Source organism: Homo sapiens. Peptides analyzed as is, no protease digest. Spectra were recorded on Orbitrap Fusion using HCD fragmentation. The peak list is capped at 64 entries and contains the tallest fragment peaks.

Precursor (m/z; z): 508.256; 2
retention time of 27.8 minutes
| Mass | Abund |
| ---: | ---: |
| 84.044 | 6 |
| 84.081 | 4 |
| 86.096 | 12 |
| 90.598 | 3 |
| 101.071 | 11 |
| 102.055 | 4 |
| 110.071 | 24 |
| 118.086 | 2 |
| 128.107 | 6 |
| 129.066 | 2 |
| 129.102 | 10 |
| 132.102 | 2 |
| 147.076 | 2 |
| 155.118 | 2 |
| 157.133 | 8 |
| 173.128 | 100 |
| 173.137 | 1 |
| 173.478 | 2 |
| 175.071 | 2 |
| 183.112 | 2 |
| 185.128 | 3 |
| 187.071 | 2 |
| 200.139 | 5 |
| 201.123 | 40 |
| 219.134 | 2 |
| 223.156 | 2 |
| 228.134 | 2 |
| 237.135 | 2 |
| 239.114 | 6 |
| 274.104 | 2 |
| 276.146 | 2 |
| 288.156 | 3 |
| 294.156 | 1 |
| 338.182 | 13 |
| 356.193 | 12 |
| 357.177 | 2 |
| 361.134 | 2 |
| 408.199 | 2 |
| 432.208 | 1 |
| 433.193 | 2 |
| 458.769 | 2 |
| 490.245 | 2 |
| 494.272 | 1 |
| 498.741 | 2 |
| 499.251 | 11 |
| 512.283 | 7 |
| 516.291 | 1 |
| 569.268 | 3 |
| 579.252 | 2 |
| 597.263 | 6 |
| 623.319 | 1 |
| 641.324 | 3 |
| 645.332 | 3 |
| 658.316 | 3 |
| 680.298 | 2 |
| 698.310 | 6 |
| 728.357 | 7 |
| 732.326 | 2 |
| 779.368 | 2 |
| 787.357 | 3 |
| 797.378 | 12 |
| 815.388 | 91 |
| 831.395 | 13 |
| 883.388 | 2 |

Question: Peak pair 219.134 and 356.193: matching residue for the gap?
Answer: Gap of 137.059 observed, consistent with residue mass 137.059 for histidine (H).

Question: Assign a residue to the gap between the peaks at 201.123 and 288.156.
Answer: The separation is 87.033, consistent with serine (S) at residue mass 87.032.

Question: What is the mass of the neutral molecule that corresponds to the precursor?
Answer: Evaluating 2 × (m/z − 1.00728) gives 1014.497 Da.

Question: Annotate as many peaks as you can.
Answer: 173.128 is a2 | 815.388 is y8 | 201.123 is b2 | 110.071 is immonium H | 338.182 is y3-H2O | 356.193 is y3 | 797.378 is b8 | 499.251 is p-H2O++ | 512.283 is y5 | 728.357 is y7 | 84.044 is immonium E-H2O | 239.114 is int(HT) | 102.055 is immonium E | 288.156 is b3 | 641.324 is y6 | 408.199 is y8++ | 175.071 is int(SS) | 361.134 is int(SSEG) | 779.368 is b8-H2O | 187.071 is int(EG) | 357.177 is b4-H2O | 118.086 is y1 | 183.112 is b2-H2O | 274.104 is int(SEG) | 219.134 is y2 | 237.135 is int(VH) | 147.076 is int(SS-CO) | 623.319 is y6-H2O | 294.156 is int(GVH) | 494.272 is y5-H2O

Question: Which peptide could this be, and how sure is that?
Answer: TVSSEGVHTV
Reliability: 0.99

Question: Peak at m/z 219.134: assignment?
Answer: m/z 219.134: y2, the last 2 residues (TV), charge 1+.